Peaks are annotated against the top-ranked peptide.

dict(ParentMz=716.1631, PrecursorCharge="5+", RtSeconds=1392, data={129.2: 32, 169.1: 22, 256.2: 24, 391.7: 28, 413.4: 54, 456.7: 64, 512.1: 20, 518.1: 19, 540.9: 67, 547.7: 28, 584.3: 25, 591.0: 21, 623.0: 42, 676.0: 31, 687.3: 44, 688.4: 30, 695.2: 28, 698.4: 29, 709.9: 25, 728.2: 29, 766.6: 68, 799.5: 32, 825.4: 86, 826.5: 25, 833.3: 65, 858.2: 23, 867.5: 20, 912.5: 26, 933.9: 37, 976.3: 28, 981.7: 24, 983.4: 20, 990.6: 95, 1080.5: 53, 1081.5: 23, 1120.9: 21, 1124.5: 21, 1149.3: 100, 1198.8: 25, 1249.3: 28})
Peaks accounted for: 584.3 = y5; 728.2 = y7 +SG; 825.4 = y8 +P; 413.4 = y8^2+; 912.5 = y9 +S; 456.7 = y9^2+; 983.4 = y10 +A; 1080.5 = y11 +P; 540.9 = y11^2+; 799.5 = y16^2+; 933.9 = b16^2+; 623.0 = b16^3+; 990.6 = b17^2+ +L; 1120.9 = b19^2+ +PY; 1149.3 = b20^2+ +G; 766.6 = b20^3+; 1198.8 = b21^2+ +V; 1249.3 = b22^2+ +T; 833.3 = b22^3+; 981.7 = b17-H2O^2+; 1124.5 = y31-H2O^3+ or y31-NH3^3+; 826.5 = y8 isotope; 1081.5 = y11 isotope
Ranking:
1) STFHAGQLRQVRDQQNLPYGVTPASPSGHSQGR - fairly high, 90%
Modifications: none
Formula: C152H238N52O49
Calculated mass: 3575.7730 Da
Precursor mass error: +1.7 ppm
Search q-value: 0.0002
Protein's organism: Mus musculus
Order not fixed by the main ion series: S1-N16, P18-Y19, S27-G28, H29-R33

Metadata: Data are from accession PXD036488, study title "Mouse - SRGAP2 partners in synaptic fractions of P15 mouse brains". Sample source (organism): Mus musculus. Sample details: strain: Swiss; material: brain synaptic membrane fraction; time: postnatal day 15; extract: co-immunoprecipitation, on-bead tryptic digest. The digestion used trypsin. Acquisition details: instrument Orbitrap Fusion, fragmentation HCD. Fragments were measured at unit resolution, so match them within 0.5 m/z.